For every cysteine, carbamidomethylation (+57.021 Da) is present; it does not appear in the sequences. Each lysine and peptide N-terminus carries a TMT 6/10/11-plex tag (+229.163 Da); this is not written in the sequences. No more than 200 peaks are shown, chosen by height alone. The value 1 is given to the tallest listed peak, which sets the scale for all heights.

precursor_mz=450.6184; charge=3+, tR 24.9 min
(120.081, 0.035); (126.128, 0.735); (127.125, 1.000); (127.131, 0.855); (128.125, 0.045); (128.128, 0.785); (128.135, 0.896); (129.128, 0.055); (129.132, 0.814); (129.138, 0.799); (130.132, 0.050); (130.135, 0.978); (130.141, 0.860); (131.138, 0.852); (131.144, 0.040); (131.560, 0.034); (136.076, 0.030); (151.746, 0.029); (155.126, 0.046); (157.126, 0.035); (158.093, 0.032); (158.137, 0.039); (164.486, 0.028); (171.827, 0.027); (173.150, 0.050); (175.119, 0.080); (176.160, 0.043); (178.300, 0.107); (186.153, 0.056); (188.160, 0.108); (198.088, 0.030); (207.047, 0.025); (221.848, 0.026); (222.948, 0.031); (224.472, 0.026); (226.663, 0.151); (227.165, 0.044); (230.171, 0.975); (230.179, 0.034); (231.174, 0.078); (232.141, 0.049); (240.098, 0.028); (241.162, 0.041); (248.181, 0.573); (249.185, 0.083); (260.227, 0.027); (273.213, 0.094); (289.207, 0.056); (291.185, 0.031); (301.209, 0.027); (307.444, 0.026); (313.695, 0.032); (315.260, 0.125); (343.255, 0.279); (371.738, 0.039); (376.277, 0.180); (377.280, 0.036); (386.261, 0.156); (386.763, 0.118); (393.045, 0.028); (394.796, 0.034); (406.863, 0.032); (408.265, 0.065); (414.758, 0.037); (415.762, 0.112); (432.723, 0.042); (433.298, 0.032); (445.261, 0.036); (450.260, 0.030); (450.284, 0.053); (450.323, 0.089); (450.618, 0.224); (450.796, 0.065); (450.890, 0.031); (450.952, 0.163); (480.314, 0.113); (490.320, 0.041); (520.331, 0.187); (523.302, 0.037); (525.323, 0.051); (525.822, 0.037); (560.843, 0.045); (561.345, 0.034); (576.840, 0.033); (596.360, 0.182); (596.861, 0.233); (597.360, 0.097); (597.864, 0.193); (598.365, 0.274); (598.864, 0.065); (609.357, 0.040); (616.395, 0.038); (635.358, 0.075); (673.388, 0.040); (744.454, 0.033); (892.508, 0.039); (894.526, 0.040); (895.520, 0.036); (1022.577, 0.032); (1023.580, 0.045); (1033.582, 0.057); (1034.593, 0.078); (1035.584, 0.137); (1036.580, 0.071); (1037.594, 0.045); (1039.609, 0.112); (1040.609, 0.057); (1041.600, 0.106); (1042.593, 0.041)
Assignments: 376.277 [y1] | 433.298 [y2] | 520.331 [y3] | 635.358 [y4] | 525.323 [y6^2+] | 301.209 [b1] | 415.762 [b4^2+] | 273.213 [a1] | 450.618 [precursor^3+] | 230.171 [whole tag] | 126.128 [reporter ion] | 127.125 [reporter ion] | 127.131 [reporter ion] | 128.125 [reporter ion] | 128.128 [reporter ion] | 128.135 [reporter ion] | 129.128 [reporter ion] | 129.132 [reporter ion] | 129.138 [reporter ion] | 130.132 [reporter ion] | 130.135 [reporter ion] | 130.141 [reporter ion] | 131.138 [reporter ion] | 131.144 [reporter ion] | 231.174 [whole tag 13C] | 377.280 [y1 13C] | 450.952 [precursor^3+ 13C] | 525.822 [y6^2+ 13C]
Putative IDs: {"AGKDSGK": "90%"}
Mods: only the fixed ones
Elemental formula: C50[13C]12H107N12[15N]3O17
Theoretical neutral mass: 1348.8283 Da
Precursor mass error: +3.8 ppm
Explained intensity: 66%
Backbone bonds with an ion: 5 of 6
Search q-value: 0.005
Observed mass: 1348.833 Da

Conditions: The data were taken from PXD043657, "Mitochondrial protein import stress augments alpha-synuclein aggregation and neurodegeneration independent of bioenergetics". Organism: Mus musculus. Conditions of this sample: material: spinal cord, Triton X-100 insoluble fraction; extract: 0.5% Triton X-100 insoluble fraction. Cleaved with trypsin. Instrument used: Orbitrap Fusion Lumos.